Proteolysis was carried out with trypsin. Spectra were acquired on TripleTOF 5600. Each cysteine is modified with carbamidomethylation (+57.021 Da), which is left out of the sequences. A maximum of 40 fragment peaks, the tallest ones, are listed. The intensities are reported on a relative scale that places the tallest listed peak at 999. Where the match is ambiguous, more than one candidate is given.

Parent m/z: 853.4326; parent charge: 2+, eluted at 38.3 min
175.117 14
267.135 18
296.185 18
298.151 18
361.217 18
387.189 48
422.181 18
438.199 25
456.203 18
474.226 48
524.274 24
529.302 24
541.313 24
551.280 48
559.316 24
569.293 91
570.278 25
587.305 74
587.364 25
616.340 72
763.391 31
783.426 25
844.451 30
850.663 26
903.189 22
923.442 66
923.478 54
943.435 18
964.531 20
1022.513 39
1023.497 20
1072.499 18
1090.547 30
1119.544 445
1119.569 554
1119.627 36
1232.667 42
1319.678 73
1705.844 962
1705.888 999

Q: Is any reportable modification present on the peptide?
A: No, nothing to report.

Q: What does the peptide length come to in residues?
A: The peptide is 16 residues long.

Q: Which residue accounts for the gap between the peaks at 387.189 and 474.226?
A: The gap comes to 87.037. The residue that fits is serine (S), residue mass 87.032.

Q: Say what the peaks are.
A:
175.117 → y1 +R
361.217 → y3 +SV
529.302 → y5 +PA
616.340 → y6 +S
923.442 → y8 +CF
1022.513 → y9 +V
1119.569 → y10 +P
1232.667 → y11 +L
1319.678 → y12 +S
387.189 → b4
474.226 → b5 +S
587.305 → b6 +L
783.426 → b8 +PV
551.280 → y10-H2O++
456.203 → b5-H2O
569.293 → b6-H2O
1072.499 → b10-H2O

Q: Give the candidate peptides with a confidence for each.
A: LGTDSLPVCFSPASVR
Estimated confidence: firm

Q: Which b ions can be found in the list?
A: b4, b5, b6 and b8.

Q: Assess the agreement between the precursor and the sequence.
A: Taking 853.4325 as the calculated m/z, the error equals +0.1 ppm.